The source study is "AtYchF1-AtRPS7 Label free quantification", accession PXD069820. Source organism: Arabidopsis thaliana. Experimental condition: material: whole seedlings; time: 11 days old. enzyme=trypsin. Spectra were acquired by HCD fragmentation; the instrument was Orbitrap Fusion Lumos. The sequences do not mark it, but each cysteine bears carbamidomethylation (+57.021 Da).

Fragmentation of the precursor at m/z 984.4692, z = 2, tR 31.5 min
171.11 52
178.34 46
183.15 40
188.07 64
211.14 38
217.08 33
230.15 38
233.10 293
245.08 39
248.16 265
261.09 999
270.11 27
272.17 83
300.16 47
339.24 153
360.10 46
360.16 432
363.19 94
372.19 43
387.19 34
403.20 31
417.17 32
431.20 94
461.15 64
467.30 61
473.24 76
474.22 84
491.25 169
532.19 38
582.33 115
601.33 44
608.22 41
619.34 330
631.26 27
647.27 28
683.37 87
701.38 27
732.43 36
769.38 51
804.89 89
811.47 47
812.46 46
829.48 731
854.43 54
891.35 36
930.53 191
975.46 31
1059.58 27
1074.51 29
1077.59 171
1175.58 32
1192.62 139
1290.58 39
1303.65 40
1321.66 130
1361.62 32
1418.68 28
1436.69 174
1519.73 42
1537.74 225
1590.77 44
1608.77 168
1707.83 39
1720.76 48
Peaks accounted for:
171.11  internal-VA
183.15  internal-PI-CO
211.14  internal-PI
217.08  internal-TD
230.15  y2-H2O
233.10  a2
245.08  internal-DE
248.16  y2
261.09  b2
300.16  internal-EVA
339.24  internal-PIK
360.10  internal-DED
360.16  b3
363.19  y3
372.19  internal-KQD
387.19  internal-VATD
403.20  a4
417.17  internal-ATDE
431.20  b4
461.15  internal-TDED
467.30  internal-PIKQ
473.24  y4-H2O
474.22  y4-NH3
491.25  y4
582.33  internal-PIKQD
601.33  y5-H2O
619.34  y5
647.27  b6
683.37  internal-PIKQDT
732.43  y6
769.38  y13^2+
804.89  y14^2+
811.47  y7-H2O
812.46  y7-NH3
829.48  y7
854.43  y15^2+
891.35  b8
930.53  y8
975.46  parent-H2O^2+
1059.58  y9-H2O
1077.59  y9
1192.62  y10
1303.65  y11-H2O
1321.66  y11
1418.68  y12-H2O
1436.69  y12
1519.73  y13-H2O
1537.74  y13
1590.77  y14-H2O
1608.77  y14
1707.83  y15
1720.76  b15
Suggested sequence: MEVATDEDFTPIKQDTK (confidence 99%)
Mods: none | Formula: C84H134N20O32S | Theoretical neutral mass: 1966.9194 Da | Matched intensity: 93% | Cleavages seen: 14 of 16 | Precursor neutral mass: 1966.924 Da